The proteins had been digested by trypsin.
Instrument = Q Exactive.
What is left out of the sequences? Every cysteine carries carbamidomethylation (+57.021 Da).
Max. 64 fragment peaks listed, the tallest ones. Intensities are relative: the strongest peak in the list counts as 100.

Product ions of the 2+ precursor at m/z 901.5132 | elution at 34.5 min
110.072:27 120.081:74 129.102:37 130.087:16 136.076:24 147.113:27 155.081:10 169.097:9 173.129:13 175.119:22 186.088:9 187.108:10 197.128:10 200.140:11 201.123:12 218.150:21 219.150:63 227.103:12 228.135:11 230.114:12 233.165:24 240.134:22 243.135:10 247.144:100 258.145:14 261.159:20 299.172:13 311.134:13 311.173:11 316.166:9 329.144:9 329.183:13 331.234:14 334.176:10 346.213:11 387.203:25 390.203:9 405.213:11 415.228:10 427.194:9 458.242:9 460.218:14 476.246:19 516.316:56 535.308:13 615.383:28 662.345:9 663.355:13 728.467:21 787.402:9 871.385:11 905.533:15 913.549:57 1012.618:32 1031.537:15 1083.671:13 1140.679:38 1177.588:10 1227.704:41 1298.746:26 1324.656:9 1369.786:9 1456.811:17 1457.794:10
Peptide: VFVSAASGAVGQIVGQLAK, possible, 50% / VFVSAASGAVGQLVGQLAK, possible, 50%
I/L variants: identical fragment masses.
Assignments, assuming the first:
- 147.113: y1
- 218.150: y2
- 331.234: y3
- 516.316: y5
- 615.383: y6
- 728.467: y7
- 913.549: y9
- 1012.618: y10
- 1140.679: y12
- 1227.704: y13
- 1298.746: y14
- 1369.786: y15
- 1456.811: y16
- 247.144: b2
- 346.213: b3
- 662.345: b7
- 129.102: y1-H2O
- 130.087: y1-NH3
- 200.140: y2-H2O
- 201.123: y2-NH3
- 219.150: a2
- 169.097: internal-VS-H2O
- 186.088: internal-GQ
- 187.108: internal-VS
- 228.135: internal-GAV
- 230.114: internal-SAA
- 240.134: internal-VSA-H2O
- 258.145: internal-VSA
- 299.172: internal-GQI
- 316.166: internal-FVS-H2O
- 329.183: internal-VSAA
- 334.176: internal-FVS
- 405.213: internal-FVSA
- 120.081: immonium F